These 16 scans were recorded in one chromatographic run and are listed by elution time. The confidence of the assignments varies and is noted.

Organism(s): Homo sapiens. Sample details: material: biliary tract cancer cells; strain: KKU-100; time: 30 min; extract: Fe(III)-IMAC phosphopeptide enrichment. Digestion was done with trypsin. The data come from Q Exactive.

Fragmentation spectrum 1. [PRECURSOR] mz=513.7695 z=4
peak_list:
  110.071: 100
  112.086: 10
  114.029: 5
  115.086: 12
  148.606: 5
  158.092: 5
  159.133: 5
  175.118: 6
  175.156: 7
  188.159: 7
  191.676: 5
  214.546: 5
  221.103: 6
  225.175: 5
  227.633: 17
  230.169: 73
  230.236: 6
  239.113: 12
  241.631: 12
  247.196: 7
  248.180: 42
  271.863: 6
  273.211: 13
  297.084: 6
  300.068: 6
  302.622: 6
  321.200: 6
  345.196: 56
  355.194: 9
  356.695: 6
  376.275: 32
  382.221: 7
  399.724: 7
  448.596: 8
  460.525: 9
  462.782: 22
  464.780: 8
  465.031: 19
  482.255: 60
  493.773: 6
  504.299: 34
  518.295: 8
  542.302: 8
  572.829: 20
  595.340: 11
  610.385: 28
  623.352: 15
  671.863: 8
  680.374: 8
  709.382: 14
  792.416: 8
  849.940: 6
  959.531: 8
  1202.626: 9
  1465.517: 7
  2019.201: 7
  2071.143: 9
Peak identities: none made
Assignment: unknown
Neutral mass: 2051.049 Da

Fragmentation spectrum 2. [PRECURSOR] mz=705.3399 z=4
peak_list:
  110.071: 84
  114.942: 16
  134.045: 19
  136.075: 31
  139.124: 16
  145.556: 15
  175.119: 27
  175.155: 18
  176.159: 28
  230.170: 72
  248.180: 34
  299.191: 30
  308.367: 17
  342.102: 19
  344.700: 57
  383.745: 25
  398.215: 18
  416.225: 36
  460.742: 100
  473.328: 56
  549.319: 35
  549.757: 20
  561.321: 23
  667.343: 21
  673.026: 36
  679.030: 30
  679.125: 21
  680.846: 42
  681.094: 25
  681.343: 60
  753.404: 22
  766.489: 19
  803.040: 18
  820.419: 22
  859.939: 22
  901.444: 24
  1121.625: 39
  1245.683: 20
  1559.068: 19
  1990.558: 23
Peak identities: none made
Assignment: unidentified
Neutral mass: 2817.330 Da

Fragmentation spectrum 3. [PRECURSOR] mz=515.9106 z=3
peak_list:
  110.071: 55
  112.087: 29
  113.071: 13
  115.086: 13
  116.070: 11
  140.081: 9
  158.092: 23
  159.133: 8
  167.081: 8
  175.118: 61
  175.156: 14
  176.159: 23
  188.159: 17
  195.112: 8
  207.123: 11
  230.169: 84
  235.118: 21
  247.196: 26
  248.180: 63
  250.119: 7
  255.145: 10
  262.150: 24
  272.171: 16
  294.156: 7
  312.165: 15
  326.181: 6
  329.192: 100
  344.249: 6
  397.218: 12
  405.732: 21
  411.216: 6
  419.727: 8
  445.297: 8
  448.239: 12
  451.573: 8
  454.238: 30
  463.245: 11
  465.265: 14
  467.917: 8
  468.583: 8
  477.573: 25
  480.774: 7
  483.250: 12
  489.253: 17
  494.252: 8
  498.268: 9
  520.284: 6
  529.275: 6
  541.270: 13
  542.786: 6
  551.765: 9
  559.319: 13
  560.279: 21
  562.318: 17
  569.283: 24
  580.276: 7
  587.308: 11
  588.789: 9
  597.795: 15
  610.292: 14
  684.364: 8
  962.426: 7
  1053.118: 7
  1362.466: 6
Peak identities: none made
Assignment: not identified
Neutral mass: 1544.710 Da

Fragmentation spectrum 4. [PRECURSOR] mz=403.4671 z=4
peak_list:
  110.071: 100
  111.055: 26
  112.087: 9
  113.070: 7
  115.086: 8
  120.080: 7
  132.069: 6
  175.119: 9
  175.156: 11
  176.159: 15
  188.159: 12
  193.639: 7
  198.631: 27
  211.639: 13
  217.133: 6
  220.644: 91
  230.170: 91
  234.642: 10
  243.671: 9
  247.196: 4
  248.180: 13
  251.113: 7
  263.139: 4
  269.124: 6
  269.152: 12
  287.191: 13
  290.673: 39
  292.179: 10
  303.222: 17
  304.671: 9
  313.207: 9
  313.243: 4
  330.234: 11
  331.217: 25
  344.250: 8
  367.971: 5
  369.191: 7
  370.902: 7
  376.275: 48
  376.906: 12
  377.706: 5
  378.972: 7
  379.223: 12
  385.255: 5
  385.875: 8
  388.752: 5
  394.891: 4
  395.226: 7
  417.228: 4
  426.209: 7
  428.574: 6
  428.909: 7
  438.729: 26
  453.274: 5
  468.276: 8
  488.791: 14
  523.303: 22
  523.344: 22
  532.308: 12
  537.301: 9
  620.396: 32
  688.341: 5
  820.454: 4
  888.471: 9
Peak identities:
ion	m/z
immonium H	110.071
intact tag	230.170
y1	376.275
y3	620.396
b1	331.217
y2	523.344
y7-H3PO4++	523.303
a1	303.222
y6++	488.791
b3-H3PO4++	269.152
prec-H3PO4++++ iso1	379.223
b2++	234.642
b4-H3PO4++	304.671
b3-H3PO4	537.301
immonium R-NH3	112.087
b2	468.276
b5-H3PO4++	369.191
prec-H3PO4++++	378.972
immonium F	120.080
y4++	388.752
y5++	453.274
Assignment: (tmt)-THS(ph)AERPFK(tmt), firm, 98%
Calculated monoisotopic mass: 1609.8383 Da | Organism: Homo sapiens | Neutral mass: 1609.839 Da | Stretches of unproven order: none

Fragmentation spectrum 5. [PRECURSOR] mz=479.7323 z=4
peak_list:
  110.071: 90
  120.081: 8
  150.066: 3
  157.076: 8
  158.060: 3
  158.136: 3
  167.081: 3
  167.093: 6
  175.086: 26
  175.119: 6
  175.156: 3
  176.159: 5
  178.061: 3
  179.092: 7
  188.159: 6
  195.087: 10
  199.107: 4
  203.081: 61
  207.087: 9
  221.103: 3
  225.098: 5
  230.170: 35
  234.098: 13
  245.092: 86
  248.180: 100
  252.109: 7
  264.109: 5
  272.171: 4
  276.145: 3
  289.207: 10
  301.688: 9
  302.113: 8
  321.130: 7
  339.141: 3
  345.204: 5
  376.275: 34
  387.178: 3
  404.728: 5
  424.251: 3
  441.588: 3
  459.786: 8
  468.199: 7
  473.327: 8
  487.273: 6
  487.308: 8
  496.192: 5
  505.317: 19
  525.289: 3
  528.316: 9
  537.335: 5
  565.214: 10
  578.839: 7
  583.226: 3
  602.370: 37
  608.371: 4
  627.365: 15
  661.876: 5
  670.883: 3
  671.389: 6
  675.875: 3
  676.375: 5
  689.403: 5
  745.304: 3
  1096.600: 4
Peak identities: none made
Assignment: not identified
Neutral mass: 1914.900 Da

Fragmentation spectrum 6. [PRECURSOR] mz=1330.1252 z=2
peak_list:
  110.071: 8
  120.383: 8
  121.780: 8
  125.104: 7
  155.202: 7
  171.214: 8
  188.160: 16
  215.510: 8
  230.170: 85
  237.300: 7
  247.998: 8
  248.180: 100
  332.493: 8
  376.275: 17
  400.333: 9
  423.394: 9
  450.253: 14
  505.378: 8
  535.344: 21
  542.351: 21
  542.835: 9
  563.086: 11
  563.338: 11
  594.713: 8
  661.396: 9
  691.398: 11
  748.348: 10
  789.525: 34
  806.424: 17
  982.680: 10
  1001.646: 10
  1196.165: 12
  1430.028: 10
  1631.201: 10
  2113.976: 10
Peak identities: none made
Assignment: no peptide assigned
Neutral mass: 2658.236 Da

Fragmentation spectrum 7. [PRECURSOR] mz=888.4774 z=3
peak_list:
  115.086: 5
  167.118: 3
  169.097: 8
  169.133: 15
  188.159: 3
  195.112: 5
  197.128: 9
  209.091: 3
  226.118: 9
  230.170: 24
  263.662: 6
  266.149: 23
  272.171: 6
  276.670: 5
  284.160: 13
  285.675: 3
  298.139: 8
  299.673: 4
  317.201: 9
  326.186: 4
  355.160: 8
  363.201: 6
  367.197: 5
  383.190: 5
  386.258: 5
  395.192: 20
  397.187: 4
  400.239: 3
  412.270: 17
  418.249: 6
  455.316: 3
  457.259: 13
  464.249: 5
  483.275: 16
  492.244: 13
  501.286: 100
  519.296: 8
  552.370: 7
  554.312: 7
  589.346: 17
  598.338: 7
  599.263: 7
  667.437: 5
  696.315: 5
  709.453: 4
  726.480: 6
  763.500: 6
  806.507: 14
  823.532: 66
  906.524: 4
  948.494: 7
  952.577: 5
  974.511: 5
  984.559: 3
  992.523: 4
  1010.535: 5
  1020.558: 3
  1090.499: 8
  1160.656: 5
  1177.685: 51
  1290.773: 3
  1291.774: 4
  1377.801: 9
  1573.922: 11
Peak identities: none made
Assignment: none found
Neutral mass: 2662.410 Da

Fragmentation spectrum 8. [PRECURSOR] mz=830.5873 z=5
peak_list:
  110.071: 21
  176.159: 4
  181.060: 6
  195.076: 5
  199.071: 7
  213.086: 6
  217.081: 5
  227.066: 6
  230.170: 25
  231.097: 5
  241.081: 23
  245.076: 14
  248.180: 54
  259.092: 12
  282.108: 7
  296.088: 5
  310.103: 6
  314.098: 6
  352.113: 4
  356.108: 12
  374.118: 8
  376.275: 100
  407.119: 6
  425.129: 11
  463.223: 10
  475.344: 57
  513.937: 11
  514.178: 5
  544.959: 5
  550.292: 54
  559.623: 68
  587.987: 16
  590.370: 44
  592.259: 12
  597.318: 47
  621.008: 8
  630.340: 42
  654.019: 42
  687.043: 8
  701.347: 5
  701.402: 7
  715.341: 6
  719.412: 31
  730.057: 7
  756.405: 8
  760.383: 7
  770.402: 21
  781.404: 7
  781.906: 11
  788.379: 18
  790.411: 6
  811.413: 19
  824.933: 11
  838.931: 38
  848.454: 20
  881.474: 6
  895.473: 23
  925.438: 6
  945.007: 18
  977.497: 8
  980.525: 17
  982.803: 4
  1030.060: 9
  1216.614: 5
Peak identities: none made
Assignment: unknown
Neutral mass: 4147.900 Da

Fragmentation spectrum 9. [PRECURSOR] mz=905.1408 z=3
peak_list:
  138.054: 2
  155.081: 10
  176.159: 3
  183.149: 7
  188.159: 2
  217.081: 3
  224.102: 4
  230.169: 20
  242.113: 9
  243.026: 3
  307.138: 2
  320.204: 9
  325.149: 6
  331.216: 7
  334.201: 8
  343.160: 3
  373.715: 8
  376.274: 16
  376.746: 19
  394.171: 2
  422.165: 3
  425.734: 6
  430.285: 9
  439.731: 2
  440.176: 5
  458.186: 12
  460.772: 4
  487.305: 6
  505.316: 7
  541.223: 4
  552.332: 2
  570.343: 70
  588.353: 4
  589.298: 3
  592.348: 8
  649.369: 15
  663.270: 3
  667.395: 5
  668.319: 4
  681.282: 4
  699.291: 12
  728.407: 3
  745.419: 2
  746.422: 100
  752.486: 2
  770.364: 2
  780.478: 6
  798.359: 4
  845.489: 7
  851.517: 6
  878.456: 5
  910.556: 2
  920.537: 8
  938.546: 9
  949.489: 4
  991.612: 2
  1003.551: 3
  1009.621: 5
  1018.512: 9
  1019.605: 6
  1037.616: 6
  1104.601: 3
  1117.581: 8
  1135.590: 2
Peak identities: none made
Assignment: no reliable match
Neutral mass: 2712.401 Da

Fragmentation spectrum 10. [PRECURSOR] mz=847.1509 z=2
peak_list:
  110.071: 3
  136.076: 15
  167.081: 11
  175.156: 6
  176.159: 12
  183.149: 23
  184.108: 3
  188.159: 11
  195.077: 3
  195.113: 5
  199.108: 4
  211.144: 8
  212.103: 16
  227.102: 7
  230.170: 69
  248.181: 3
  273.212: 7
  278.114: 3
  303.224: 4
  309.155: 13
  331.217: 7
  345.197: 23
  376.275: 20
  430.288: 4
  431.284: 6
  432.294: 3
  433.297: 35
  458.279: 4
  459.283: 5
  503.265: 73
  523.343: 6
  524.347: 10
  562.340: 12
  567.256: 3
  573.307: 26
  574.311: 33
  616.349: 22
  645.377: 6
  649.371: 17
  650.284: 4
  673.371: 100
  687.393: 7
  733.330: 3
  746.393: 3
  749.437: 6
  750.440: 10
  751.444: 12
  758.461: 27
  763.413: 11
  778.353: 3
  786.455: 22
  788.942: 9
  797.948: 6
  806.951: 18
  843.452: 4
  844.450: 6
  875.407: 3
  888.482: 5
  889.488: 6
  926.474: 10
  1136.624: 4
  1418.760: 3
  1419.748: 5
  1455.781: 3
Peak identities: none made
Assignment: no peptide assigned
Neutral mass: 1692.287 Da

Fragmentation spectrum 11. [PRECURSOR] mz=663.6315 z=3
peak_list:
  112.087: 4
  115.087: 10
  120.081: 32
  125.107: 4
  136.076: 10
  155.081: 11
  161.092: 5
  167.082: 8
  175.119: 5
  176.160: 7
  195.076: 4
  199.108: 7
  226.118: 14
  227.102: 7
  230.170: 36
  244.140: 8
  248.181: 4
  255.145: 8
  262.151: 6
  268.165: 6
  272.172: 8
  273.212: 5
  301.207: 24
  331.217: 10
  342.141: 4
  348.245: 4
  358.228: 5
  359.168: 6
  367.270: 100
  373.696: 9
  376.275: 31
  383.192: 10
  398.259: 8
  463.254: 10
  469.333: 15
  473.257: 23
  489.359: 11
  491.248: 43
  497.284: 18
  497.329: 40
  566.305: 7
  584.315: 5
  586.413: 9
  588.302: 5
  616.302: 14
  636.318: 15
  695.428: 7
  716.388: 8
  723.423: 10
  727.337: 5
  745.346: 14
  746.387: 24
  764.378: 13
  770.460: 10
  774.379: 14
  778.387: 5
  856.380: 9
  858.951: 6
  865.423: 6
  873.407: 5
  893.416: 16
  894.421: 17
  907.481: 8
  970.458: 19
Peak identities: none made
Assignment: no confident match
Neutral mass: 1987.873 Da

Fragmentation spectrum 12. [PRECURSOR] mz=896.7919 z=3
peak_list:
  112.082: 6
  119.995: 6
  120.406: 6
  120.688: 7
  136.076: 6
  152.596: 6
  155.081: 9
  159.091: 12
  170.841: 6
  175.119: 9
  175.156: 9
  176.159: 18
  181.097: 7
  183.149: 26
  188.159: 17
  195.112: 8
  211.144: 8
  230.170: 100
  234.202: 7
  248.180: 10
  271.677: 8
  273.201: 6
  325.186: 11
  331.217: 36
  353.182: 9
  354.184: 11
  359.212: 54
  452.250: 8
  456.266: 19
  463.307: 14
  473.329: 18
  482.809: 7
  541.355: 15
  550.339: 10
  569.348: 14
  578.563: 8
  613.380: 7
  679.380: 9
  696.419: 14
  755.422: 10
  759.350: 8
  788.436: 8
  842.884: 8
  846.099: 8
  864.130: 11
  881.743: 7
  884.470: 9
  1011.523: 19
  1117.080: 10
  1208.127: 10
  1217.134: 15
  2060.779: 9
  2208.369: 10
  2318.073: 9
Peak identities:
ion	m/z
intact tag	230.170
b1	359.212
a1	331.217
b2	456.266
y13-H3PO4++	1011.523
a3	541.355
y2	463.307
b3	569.348
immonium W	159.091
prec-H3PO4+++	864.130
b4	755.422
y3	550.339
b5	884.470
y4	679.380
Assignment: (tmt)-EPIWET(ph)LSEEK(tmt)EESK(tmt)S, fair, 70%; else (tmt)-EPIWETLS(ph)EEK(tmt)EESK(tmt)S, speculative, 25%
Organism: Homo sapiens | Neutral mass: 2687.354 Da

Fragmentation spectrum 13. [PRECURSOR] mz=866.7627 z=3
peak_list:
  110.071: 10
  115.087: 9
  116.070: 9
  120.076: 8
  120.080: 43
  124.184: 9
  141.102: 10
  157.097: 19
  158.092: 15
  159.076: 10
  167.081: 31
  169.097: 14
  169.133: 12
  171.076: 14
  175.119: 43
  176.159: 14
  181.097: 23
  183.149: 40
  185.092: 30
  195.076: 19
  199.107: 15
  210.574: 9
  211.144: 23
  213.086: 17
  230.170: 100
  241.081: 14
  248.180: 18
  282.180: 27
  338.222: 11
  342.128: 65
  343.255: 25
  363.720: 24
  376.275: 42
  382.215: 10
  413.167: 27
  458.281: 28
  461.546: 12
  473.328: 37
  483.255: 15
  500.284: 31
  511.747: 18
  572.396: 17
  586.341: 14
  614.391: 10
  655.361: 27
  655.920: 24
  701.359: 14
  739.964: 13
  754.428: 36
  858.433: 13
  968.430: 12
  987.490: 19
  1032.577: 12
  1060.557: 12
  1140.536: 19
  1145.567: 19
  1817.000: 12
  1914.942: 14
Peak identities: none made
Assignment: unknown
Neutral mass: 2597.266 Da

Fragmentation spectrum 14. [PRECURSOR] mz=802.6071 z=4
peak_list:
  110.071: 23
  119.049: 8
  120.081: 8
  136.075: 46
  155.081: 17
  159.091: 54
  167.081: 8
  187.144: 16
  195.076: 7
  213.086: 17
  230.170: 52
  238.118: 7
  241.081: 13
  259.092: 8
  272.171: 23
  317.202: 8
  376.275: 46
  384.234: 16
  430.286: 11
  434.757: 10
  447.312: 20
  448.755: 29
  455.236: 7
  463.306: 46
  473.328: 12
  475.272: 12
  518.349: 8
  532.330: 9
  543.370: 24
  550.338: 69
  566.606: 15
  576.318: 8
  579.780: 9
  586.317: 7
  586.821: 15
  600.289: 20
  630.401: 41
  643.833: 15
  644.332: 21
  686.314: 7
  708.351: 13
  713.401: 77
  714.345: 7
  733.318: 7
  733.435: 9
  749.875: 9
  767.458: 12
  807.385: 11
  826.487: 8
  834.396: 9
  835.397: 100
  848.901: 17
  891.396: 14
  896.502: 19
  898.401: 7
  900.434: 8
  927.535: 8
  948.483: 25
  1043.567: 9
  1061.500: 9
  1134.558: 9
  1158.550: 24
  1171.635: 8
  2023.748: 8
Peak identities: none made
Assignment: unidentified
Neutral mass: 3206.399 Da

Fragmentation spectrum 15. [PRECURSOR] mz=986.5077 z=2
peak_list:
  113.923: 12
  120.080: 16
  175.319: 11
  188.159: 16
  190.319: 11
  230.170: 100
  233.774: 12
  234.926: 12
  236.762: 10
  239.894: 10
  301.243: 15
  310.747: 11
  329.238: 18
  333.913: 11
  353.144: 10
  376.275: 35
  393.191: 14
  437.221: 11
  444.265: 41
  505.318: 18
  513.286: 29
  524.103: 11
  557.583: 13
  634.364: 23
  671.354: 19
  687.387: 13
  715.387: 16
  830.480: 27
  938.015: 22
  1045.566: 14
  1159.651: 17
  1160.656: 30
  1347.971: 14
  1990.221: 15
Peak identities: none made
Assignment: unidentified
Neutral mass: 1971.001 Da

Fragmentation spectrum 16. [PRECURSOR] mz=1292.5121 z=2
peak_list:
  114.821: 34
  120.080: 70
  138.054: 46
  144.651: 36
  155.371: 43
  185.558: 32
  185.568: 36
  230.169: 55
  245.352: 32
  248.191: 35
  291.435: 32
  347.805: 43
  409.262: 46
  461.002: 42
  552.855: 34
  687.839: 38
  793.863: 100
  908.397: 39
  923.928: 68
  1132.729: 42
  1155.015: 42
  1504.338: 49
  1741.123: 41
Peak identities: none made
Assignment: no confident match
Neutral mass: 2583.010 Da